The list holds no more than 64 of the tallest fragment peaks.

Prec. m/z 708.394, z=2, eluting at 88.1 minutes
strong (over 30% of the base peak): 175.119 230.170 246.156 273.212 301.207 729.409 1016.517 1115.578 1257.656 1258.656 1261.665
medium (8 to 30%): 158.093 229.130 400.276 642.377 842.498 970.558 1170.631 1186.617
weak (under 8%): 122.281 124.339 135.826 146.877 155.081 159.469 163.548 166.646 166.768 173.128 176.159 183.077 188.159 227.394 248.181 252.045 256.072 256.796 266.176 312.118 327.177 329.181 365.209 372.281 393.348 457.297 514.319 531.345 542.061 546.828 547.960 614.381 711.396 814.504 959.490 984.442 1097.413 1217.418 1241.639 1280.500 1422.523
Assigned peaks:
175.119  y1
246.156  y2
959.490  y9
1016.517  y10
1115.578  y11
301.207  b1
400.276  b2
457.297  b3
514.319  b4
642.377  b5
729.409  b6
842.498  b7
970.558  b8
1170.631  b10
158.093  y1-NH3
229.130  y2-NH3
711.396  b6-H2O
273.212  a1
372.281  a2
614.381  a5
329.181  QSL internal
230.170  whole tag
First choice: [+229.1629]-AVGGQSLQAEAR [high]
PTMs: a TMT 6/10/11-plex tag on the N-terminus
Chemical formula: C56[13C]4H103N18[15N]O20
Share of listed intensity explained: 62%
Backbone bonds with an ion: 10 of 11
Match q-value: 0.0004
From protein: SH3 domain and tetratricopeptide repeat-containing protein 1 (SH3TC1, Q8TE82)
Protein's organism: Homo sapiens
Measured neutral mass: 1414.773 Da
Order not fixed by the main ion series: A9-E10

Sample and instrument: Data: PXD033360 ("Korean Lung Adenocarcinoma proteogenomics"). Origin (species): Homo sapiens. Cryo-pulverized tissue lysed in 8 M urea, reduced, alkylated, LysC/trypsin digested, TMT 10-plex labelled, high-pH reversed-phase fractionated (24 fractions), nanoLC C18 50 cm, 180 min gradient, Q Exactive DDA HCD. The sample: material: lung tissue; clinical group: never-smoker lung adenocarcinoma without EGFR or ALK alteration; extract: tryptic peptides, high-pH reversed-phase fraction, global proteome; fraction: 6. Digestion enzyme: trypsin. Which instrument and fragmentation? Q Exactive and HCD.